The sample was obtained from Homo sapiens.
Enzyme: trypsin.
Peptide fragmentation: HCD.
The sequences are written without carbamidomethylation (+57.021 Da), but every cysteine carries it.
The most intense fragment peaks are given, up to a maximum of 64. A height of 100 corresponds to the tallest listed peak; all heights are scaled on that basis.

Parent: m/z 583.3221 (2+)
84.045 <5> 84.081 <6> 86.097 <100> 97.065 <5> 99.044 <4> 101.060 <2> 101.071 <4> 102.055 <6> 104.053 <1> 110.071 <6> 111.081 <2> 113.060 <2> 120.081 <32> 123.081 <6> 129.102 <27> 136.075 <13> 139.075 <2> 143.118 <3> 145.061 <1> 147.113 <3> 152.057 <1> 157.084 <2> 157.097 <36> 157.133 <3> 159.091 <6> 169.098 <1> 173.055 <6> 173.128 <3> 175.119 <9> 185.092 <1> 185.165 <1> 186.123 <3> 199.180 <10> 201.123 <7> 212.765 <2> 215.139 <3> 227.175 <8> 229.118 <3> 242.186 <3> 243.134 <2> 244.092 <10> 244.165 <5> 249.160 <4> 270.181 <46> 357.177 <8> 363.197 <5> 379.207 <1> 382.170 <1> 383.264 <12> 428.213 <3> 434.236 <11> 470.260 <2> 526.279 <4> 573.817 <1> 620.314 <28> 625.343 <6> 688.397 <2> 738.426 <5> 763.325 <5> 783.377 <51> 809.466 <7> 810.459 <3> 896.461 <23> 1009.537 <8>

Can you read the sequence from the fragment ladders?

Precursor m/z 583.3221 at 2+ works out to 1164.630 Da neutral mass.

y ions in order from the C-terminus, measured from water plus a proton (19.018):
y1 175.119: +156.101 = R
y3 363.197: +188.078 = a gap that fits G + M, or S + T (order open)
y4 434.236: +71.039 = A
y5 620.314: +186.078 = W
y6 783.377: +163.063 = Y
y7 896.461: +113.084 = L/I
y8 1009.537: +113.076 = L/I
Subtracting the last y ion from MH+: 156.10 = a gap that fits R, or G + V (order open)

The b series goes from the N-terminus, and its starting value is a proton (1.007):
b 157.097: +156.090 = a gap that fits R, or G + V (order open)
b 270.181: +113.084 = L/I
b 383.264: +113.083 = L/I

Combined: [gap 156.090]LLYWA[gap 188.078]R. These steps give only the mass of each gap. Each L may be isoleucine.

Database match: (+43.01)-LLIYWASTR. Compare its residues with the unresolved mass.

Gap 156.090 -> (+43.01)-L (156.090)
Gap 188.078 -> ST (188.080)
Peptide mass: 1164.629 Da (calculated).

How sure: 99%
Fragment ions: 175.119 [y1], 363.197 [y3], 434.236 [y4], 620.314 [y5], 783.377 [y6], 896.461 [y7], 1009.537 [y8], 157.097 [b1], 270.181 [b2], 383.264 [b3], 129.102 [a1], 242.186 [a2], 199.180 [LI-CO internal], 227.175 [LI internal], 86.097 [imm. L/I], 136.075 [imm. Y], 159.091 [imm. W]